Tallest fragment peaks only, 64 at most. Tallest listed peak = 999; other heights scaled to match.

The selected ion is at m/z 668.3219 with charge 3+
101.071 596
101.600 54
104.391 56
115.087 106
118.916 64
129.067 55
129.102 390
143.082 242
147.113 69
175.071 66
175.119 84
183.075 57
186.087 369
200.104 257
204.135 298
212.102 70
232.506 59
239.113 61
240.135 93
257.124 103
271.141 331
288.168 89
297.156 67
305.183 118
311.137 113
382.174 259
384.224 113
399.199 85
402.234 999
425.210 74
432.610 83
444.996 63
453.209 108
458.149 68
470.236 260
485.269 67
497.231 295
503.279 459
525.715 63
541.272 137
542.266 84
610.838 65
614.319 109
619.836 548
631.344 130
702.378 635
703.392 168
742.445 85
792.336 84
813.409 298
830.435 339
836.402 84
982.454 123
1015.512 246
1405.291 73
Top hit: AAQQAASSSGQGQQAQTPTGK picked at isotope +1
Assignment confidence: highly likely
Matched intensity: 71% | Order taken from the database: S7-Q11, G12-Q13
Peak annotations:
* 101.071 = immonium Q
* 115.087 = a(2)
* 129.102 = y(1)-H2O
* 143.082 = b(2)
* 147.113 = y(1)
* 175.071 = internal-SS
* 186.087 = internal-GQ
* 200.104 = internal-AQ
* 204.135 = y(2)
* 257.124 = internal-QQ
* 271.141 = b(3)
* 305.183 = y(3)
* 382.174 = b(4)-NH3
* 384.224 = y(4)-H2O
* 399.199 = b(4)
* 402.234 = y(4)
* 453.209 = b(5)-NH3
* 470.236 = b(5)
* 485.269 = y(5)-H2O
* 503.279 = y(5)
* 541.272 = b(6)
* 614.319 = y(6)-NH3
* 631.344 = y(6)
* 702.378 = y(7)
* 813.409 = y(8)-NH3
* 830.435 = y(8)
* 1015.512 = y(10)

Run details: Species sampled: Homo sapiens. Recorded for this sample: material: cell line; strain: PEO4. Protease used: trypsin. Frag. method: HCD.